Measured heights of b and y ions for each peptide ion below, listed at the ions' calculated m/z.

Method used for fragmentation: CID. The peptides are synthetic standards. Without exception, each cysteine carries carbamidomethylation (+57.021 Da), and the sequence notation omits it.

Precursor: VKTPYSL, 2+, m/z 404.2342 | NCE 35
mass_to_charge:132.1019, h:80, assignment:y1
mass_to_charge:219.1339, h:190, assignment:y2
mass_to_charge:228.1707, h:420, assignment:b2
mass_to_charge:329.2183, h:70, assignment:b3
mass_to_charge:338.6869, h:30, assignment:b6^2+
mass_to_charge:382.1973, h:80, assignment:y3
mass_to_charge:426.2711, h:10, assignment:b4
mass_to_charge:479.2500, h:130, assignment:y4
mass_to_charge:580.2977, h:999, assignment:y5
mass_to_charge:589.3344, h:90, assignment:b5
mass_to_charge:676.3665, h:120, assignment:b6
mass_to_charge:708.3926, h:210, assignment:y6

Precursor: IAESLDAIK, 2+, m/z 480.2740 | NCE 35
mass_to_charge:147.1128, h:30, assignment:y1
mass_to_charge:185.1284, h:360, assignment:b2
mass_to_charge:260.1969, h:20, assignment:y2
mass_to_charge:314.1711, h:80, assignment:b3
mass_to_charge:331.2340, h:40, assignment:y3
mass_to_charge:388.2134, h:30, assignment:y7^2+
mass_to_charge:401.2031, h:40, assignment:b4
mass_to_charge:423.7320, h:40, assignment:y8^2+
mass_to_charge:446.2609, h:80, assignment:y4
mass_to_charge:514.2871, h:20, assignment:b5
mass_to_charge:559.3450, h:80, assignment:y5
mass_to_charge:629.3141, h:30, assignment:b6
mass_to_charge:646.3770, h:310, assignment:y6
mass_to_charge:700.3512, h:20, assignment:b7
mass_to_charge:775.4196, h:999, assignment:y7
mass_to_charge:813.4352, h:40, assignment:b8
mass_to_charge:846.4567, h:250, assignment:y8

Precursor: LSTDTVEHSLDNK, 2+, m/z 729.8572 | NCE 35
mass_to_charge:261.1557, h:410, assignment:y2
mass_to_charge:357.1825, h:30, assignment:y6^2+
mass_to_charge:376.1827, h:120, assignment:y3
mass_to_charge:417.1980, h:90, assignment:b4
mass_to_charge:421.7038, h:20, assignment:y7^2+
mass_to_charge:442.2114, h:20, assignment:b8^2+
mass_to_charge:471.2380, h:50, assignment:y8^2+
mass_to_charge:485.7274, h:30, assignment:b9^2+
mass_to_charge:489.2667, h:90, assignment:y4
mass_to_charge:518.2457, h:40, assignment:b5
mass_to_charge:521.7618, h:100, assignment:y9^2+
mass_to_charge:542.2695, h:20, assignment:b10^2+
mass_to_charge:576.2988, h:340, assignment:y5
mass_to_charge:579.2753, h:110, assignment:y10^2+
mass_to_charge:599.7830, h:130, assignment:b11^2+
mass_to_charge:617.3141, h:80, assignment:b6
mass_to_charge:629.7991, h:659, assignment:y11^2+
mass_to_charge:656.8044, h:50, assignment:b12^2+
mass_to_charge:673.3151, h:509, assignment:y12^2+
mass_to_charge:713.3577, h:539, assignment:y6
mass_to_charge:746.3567, h:30, assignment:b7
mass_to_charge:842.4003, h:569, assignment:y7
mass_to_charge:883.4156, h:250, assignment:b8
mass_to_charge:941.4687, h:280, assignment:y8
mass_to_charge:970.4476, h:110, assignment:b9
mass_to_charge:1042.5164, h:290, assignment:y9
mass_to_charge:1083.5317, h:150, assignment:b10
mass_to_charge:1157.5433, h:140, assignment:y10
mass_to_charge:1198.5586, h:999, assignment:b11
mass_to_charge:1258.5909, h:90, assignment:y11
mass_to_charge:1312.6016, h:140, assignment:b12
mass_to_charge:1345.6230, h:20, assignment:y12

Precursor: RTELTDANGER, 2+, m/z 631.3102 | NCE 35
mass_to_charge:258.1561, h:10, assignment:b2
mass_to_charge:361.1830, h:10, assignment:y3
mass_to_charge:387.1987, h:90, assignment:b3
mass_to_charge:475.2259, h:20, assignment:y4
mass_to_charge:479.7331, h:20, assignment:b9^2+
mass_to_charge:500.2827, h:40, assignment:b4
mass_to_charge:502.7358, h:40, assignment:y9^2+
mass_to_charge:546.2631, h:999, assignment:y5
mass_to_charge:601.3304, h:130, assignment:b5
mass_to_charge:661.2900, h:40, assignment:y6
mass_to_charge:716.3574, h:919, assignment:b6
mass_to_charge:762.3376, h:40, assignment:y7
mass_to_charge:787.3945, h:60, assignment:b7
mass_to_charge:875.4218, h:140, assignment:y8
mass_to_charge:901.4374, h:70, assignment:b8
mass_to_charge:958.4589, h:30, assignment:b9
mass_to_charge:1004.4644, h:40, assignment:y9
mass_to_charge:1087.5015, h:230, assignment:b10
mass_to_charge:1105.5120, h:140, assignment:y10

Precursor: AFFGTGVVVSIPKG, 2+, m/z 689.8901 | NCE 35
mass_to_charge:204.1343, h:34, assignment:y2
mass_to_charge:219.1128, h:45, assignment:b2
mass_to_charge:301.1870, h:999, assignment:y3
mass_to_charge:366.1812, h:45, assignment:b3
mass_to_charge:414.2711, h:471, assignment:y4
mass_to_charge:423.2027, h:34, assignment:b4
mass_to_charge:478.7924, h:34, assignment:y10^2+
mass_to_charge:501.3031, h:595, assignment:y5
mass_to_charge:507.3031, h:34, assignment:y11^2+
mass_to_charge:524.2504, h:123, assignment:b5
mass_to_charge:581.2719, h:876, assignment:b6
mass_to_charge:600.3715, h:393, assignment:y6
mass_to_charge:652.3741, h:90, assignment:b13^2+
mass_to_charge:654.3715, h:90, assignment:y13^2+
mass_to_charge:680.3402, h:67, assignment:b7
mass_to_charge:699.4399, h:382, assignment:y7
mass_to_charge:779.4086, h:180, assignment:b8
mass_to_charge:798.5084, h:168, assignment:y8
mass_to_charge:855.5298, h:438, assignment:y9
mass_to_charge:878.4771, h:404, assignment:b9
mass_to_charge:956.5775, h:157, assignment:y10
mass_to_charge:965.5091, h:337, assignment:b10
mass_to_charge:1013.5990, h:359, assignment:y11
mass_to_charge:1078.5931, h:370, assignment:b11
mass_to_charge:1160.6674, h:225, assignment:y12
mass_to_charge:1175.6459, h:22, assignment:b12

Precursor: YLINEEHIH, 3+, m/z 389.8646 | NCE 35
mass_to_charge:136.0781, h:80, assignment:immonium Y
mass_to_charge:268.1348, h:20, assignment:y4^2+
mass_to_charge:277.1547, h:240, assignment:b2
mass_to_charge:332.6561, h:20, assignment:y5^2+
mass_to_charge:406.2197, h:10, assignment:y3
mass_to_charge:446.2196, h:999, assignment:y7^2+
mass_to_charge:502.7616, h:140, assignment:y8^2+
mass_to_charge:535.2623, h:10, assignment:y4
mass_to_charge:664.3049, h:30, assignment:y5
mass_to_charge:778.3478, h:20, assignment:y6